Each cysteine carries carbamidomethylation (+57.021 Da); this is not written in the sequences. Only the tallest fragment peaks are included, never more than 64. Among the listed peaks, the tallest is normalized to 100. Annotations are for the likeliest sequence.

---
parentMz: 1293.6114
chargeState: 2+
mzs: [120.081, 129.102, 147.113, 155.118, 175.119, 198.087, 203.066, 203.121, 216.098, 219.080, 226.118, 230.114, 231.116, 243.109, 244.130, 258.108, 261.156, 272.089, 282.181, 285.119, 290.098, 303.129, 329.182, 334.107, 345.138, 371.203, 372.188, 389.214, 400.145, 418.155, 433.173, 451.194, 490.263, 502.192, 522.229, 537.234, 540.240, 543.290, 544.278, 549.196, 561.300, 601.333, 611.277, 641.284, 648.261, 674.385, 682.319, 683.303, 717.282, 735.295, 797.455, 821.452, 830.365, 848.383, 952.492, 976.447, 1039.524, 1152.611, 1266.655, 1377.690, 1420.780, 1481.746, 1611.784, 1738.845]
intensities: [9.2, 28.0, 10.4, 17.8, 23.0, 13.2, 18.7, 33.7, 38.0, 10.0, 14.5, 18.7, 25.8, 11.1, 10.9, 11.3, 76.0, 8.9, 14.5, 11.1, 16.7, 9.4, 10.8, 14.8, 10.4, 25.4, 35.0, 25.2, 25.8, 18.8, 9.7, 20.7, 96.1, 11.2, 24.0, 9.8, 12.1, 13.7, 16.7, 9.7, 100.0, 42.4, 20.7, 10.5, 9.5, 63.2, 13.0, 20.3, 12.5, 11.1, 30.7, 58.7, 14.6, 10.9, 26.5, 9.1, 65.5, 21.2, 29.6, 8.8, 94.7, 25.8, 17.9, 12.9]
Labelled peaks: imm(F) 120.081 | y1-H2O+ 129.102 | y1+ 147.113 | SQ-H2O internal 198.087 | SD internal 203.066 | a2+ 203.121 | SQ internal 216.098 | MS internal 219.080 | TQ internal 230.114 | b2+ 231.116 | QN internal 243.109 | y2-NH3+ 244.130 | QE internal 258.108 | y2+ 261.156 | SDS-H2O internal 272.089 | SQS-H2O internal 285.119 | SDS internal 290.098 | SQS internal 303.129 | QSL internal 329.182 | MSD internal 334.107 | QES internal 345.138 | y3-H2O+ 371.203 | y3-NH3+ 372.188 | y3+ 389.214 | SDSQ internal 418.155 | b4+ 433.173 | y4+ 490.263 | b5-H2O+ 502.192 | y5-H2O+ 543.290 | y5-NH3+ 544.278 | y5+ 561.300 | b6+ 648.261 | y6+ 674.385 | b7-H2O+ 717.282 | b7+ 735.295 | y7+ 821.452 | b8-H2O+ 830.365 | b8+ 848.383 | y8+ 952.492 | b9+ 976.447 | y9+ 1039.524 | y10+ 1152.611 | y11+ 1266.655 | y12-NH3+ 1377.690 | y13+ 1481.746 | y15+ 1738.845
Best hit: VMSDSQSLQESQNLSMFLATQNK
Reliability: 99%
Alternatives: nothing close
Mass error: -0.7 ppm
Cleavages seen: 18 of 22
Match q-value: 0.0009
Observed mass: 2585.208 Da
Residues whose order the peaks leave open: V1-M2, S3-D4, S5-Q6, S11-Q12

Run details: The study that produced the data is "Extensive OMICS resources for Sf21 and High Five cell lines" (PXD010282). The study covers Spodoptera frugiperda and Trichoplusia ni. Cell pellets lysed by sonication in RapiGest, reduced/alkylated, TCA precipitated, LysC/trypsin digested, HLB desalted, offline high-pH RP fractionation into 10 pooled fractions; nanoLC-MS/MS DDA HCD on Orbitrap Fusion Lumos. Conditions of this sample: strain: Sf21; material: cells; extract: tryptic peptides, high pH reversed-phase prefractionated; method: MaxQuant Andromeda peak list, HCD FTMS. Proteolysis: trypsin. Where isotope peaks gave a fragment's charge, it was converted to its singly charged m/z.